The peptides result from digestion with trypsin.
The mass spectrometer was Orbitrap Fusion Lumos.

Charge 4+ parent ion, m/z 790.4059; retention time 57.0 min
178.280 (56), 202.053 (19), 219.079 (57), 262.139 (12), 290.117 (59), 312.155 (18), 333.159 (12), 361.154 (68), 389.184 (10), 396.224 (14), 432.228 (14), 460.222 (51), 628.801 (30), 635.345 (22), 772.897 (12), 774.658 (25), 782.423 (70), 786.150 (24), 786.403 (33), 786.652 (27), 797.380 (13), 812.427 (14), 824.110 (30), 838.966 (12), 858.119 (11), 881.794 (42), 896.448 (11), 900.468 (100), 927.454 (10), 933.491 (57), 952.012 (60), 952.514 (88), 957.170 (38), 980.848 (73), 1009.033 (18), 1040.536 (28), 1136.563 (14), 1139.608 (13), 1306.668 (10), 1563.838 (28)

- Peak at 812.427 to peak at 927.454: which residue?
  Spacing 115.027 -> aspartate (D), residue mass 115.027.

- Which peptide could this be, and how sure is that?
  AM(+15.99)AAVGGDPDKINPEIPVDLVIDHSVQVDK, probability 99%

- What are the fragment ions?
  900.468 y25³⁺; 952.514 y17²⁺ 13C; 980.848 y28³⁺; 782.423 y14²⁺; 361.154 b4; 952.012 y17²⁺; 290.117 b3; 219.079 b2; 460.222 b5; 957.170 y27³⁺; 786.403 precursor-NH3⁴⁺ 13C; 628.801 b13²⁺; 824.110 y22³⁺; 1040.536 y9; 1563.838 y14; 786.652 precursor-NH3⁴⁺ 13C2; 786.150 precursor-NH3⁴⁺; 1009.033 y18²⁺; 312.155 internal-PVD; 432.228 a5; 812.427 y7; 396.224 b5-CH4SO; 1139.608 y10; 333.159 a4; 838.966 y15²⁺; 262.139 y2; 896.448 b18²⁺; 927.454 y8; 389.184 internal-M(+15.99)AAV

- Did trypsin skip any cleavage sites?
  Yes, 1: after K11.

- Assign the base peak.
  For m/z 900.468, the assignment is y25³⁺: the last 25 residues (GGDPDKINPEIPVDLVIDHSVQVDK), charge 3+.

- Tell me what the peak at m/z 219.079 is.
  Peak m/z 219.079 -> b2: the first 2 residues (AM), charge 1+.

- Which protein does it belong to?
  Aconitate hydratase A (citB, P09339), residues 113 to 142.